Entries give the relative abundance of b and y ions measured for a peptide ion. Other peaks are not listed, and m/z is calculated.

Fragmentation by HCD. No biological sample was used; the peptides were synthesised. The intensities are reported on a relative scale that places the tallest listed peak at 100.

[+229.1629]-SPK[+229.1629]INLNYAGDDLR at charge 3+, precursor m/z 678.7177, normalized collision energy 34
175.1190 (9%) y1
288.2030 (100%) y2
317.2022 (10%) b1
386.2601 (3%) b3++
403.2299 (9%) y3
442.8021 (5%) b4++
499.8236 (11%) b5++
556.3656 (7%) b6++
575.2784 (2%) y5
613.3871 (16%) b7++
694.9188 (8%) b8++
730.4373 (5%) b9++
758.9481 (1%) b10++
809.3788 (2%) y7
816.4615 (7%) b11++
859.4753 (6%) y13++
873.9750 (35%) b12++
923.4218 (2%) y8
930.5170 (2%) b13++

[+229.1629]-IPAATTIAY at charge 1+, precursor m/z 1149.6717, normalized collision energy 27
343.2543 (72%) b1
440.3070 (3%) b2
511.3441 (14%) b3
568.2977 (1%) y5
582.3813 (29%) b4
683.4290 (30%) b5
784.4766 (54%) b6
807.4247 (71%) y8
897.5607 (100%) b7
968.5978 (85%) b8

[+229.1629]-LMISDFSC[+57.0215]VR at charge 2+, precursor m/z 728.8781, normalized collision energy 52
175.1190 (86%) y1
274.1874 (17%) y2
343.2543 (100%) b1
434.2180 (7%) y3
474.2948 (74%) b2
521.2501 (6%) y4
587.3788 (17%) b3
668.3185 (25%) y5
674.4108 (8%) b4
783.3454 (2%) y6
789.4378 (38%) b5
870.3774 (2%) y7
936.5062 (2%) b6

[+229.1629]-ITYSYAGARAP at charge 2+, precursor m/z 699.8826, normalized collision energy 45
116.0706 (66%) y1
187.1077 (30%) y2
343.2088 (11%) y3
343.2543 (68%) b1
444.3019 (50%) b2
471.2674 (10%) y5
542.3045 (15%) y6
606.8323 (13%) b9++
607.3653 (39%) b3
694.3973 (100%) b4
705.3679 (8%) y7
792.3999 (17%) y8
857.4606 (39%) b5
928.4977 (19%) b6
955.4632 (14%) y9
985.5192 (24%) b7
1056.5109 (37%) y10

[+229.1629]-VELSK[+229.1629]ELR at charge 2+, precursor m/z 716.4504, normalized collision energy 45
175.1190 (100%) y1
288.2030 (57%) y2
329.2386 (54%) b1
458.2812 (52%) b2
508.3312 (6%) b5++
571.3653 (25%) b3
572.8525 (8%) b6++
658.3973 (14%) b4
774.5035 (5%) y4
861.5355 (15%) y5
974.6196 (18%) y6
1015.6552 (5%) b5
1103.6622 (20%) y7
1144.6978 (5%) b6

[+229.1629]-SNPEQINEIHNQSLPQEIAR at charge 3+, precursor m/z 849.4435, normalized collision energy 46
175.1190 (31%) y1
246.1561 (8%) y2
317.2022 (25%) b1
359.2401 (13%) y3
431.2452 (100%) b2
488.2827 (4%) y4
521.2880 (1%) y9++
528.2979 (6%) b3
616.3413 (3%) y5
657.3405 (52%) b4
696.3595 (8%) b10++
713.3940 (28%) y6
753.3809 (1%) b11++
785.3991 (54%) b5
826.4781 (5%) y7
898.4832 (11%) b6
913.5101 (8%) y8
1012.5261 (11%) b7
1041.5687 (4%) y9
1141.5687 (7%) b8
1155.6117 (9%) y10
1254.6527 (2%) b9
1292.6705 (4%) y11

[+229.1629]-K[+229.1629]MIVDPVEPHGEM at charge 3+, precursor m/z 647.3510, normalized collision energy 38
150.0583 (2%) y1
294.2177 (4%) b1++
359.7379 (9%) b2++
416.2800 (14%) b3++
465.8142 (8%) b4++
473.1813 (7%) y4
523.3276 (100%) b5++
570.2341 (7%) y5
571.8540 (24%) b6++
587.4281 (2%) b1
621.3882 (21%) b7++
685.9095 (25%) b8++
718.4686 (1%) b2
734.4359 (2%) b9++
831.5527 (1%) b3
895.3978 (2%) y8
930.6211 (2%) b4
1045.6479 (5%) b5

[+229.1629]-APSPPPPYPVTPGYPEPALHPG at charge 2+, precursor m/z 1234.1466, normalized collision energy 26
173.0921 (4%) y2
301.2073 (48%) b1
310.1510 (28%) y3
398.2601 (3%) b2
423.2350 (5%) y4
485.2921 (59%) b3
582.3448 (3%) b4
591.3250 (32%) y6
679.3976 (4%) b5
776.4504 (1%) b6
817.4203 (23%) y8
894.9514 (6%) y17++
943.4778 (7%) y18++
980.4836 (2%) y9
992.0042 (71%) y19++
1035.5201 (2%) y20++
1036.5665 (24%) b8
1084.0466 (18%) y21++
1133.6193 (1%) b9
1134.5579 (32%) y11
1148.1042 (100%) b20++
1196.6306 (3%) b21++
1232.6876 (13%) b10
1333.7354 (25%) b11
1431.7267 (9%) y14
1487.8096 (1%) b13
1650.8729 (9%) b14
1691.8428 (2%) y16
1788.8955 (2%) y17
1983.0011 (4%) y19

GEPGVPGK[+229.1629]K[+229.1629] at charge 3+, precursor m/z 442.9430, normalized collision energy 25
187.0713 (4%) b2
341.1456 (1%) b4
376.2757 (2%) y1
395.7812 (2%) y3++
440.2140 (6%) b5
444.3076 (100%) y4++
493.8418 (3%) y5++
522.3525 (8%) y6++
570.8789 (21%) y7++

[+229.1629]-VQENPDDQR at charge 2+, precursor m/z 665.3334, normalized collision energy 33
175.1190 (8%) y1
303.1775 (100%) y2
329.2386 (11%) b1
418.2045 (16%) y3
457.2972 (6%) b2
586.3398 (10%) b3
630.2842 (4%) y5
700.3827 (16%) b4
744.3271 (6%) y6
873.3697 (3%) y7
912.4624 (19%) b6
1001.4283 (8%) y8
1027.4894 (58%) b7

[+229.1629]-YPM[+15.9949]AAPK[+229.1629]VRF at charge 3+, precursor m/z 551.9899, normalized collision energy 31
166.0863 (8%) y1
322.1874 (4%) y2
393.2336 (72%) b1
421.2558 (6%) y3
438.2869 (16%) y5++
473.8054 (10%) y6++
509.3240 (16%) y7++
617.3569 (10%) b7++
631.3680 (100%) y9++
637.3217 (18%) b3
666.8911 (8%) b8++
708.3588 (26%) b4
779.3959 (8%) b5
875.5665 (36%) y5
1017.6407 (6%) y7

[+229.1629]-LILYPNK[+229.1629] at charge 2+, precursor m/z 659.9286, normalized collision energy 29
343.2543 (42%) b1
375.7210 (2%) y4++
376.2757 (9%) y1
456.3383 (47%) b2
490.3187 (3%) y2
569.4224 (54%) b3
587.3714 (100%) y3
732.4857 (63%) b4
750.4348 (45%) y4
863.5188 (35%) y5
943.5814 (3%) b6
976.6029 (29%) y6

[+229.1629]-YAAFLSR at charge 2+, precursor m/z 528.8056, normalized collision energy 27
175.1190 (100%) y1
262.1510 (7%) y2
375.2350 (3%) y3
393.2336 (36%) b1
464.2707 (15%) b2
522.3035 (6%) y4
535.3077 (28%) b3
593.3406 (11%) y5
664.3777 (32%) y6
682.3762 (56%) b4
795.4603 (49%) b5
882.4922 (37%) b6

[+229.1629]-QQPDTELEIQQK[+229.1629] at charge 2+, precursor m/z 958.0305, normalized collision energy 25
358.2288 (46%) b1
376.2757 (37%) y1
486.2874 (100%) b2
504.3343 (24%) y2
632.3929 (34%) y3
698.3671 (65%) b4
715.3904 (6%) y10++
745.4769 (26%) y4
779.4197 (7%) y11++
799.4147 (5%) b5
874.5195 (13%) y5
928.4573 (17%) b6
987.6036 (15%) y6
1041.5414 (10%) b7
1116.6462 (6%) y7
1170.5840 (24%) b8
1217.6938 (49%) y8
1283.6681 (27%) b9
1411.7267 (18%) b10
1429.7736 (88%) y10
1539.7853 (20%) b11
1557.8322 (28%) y11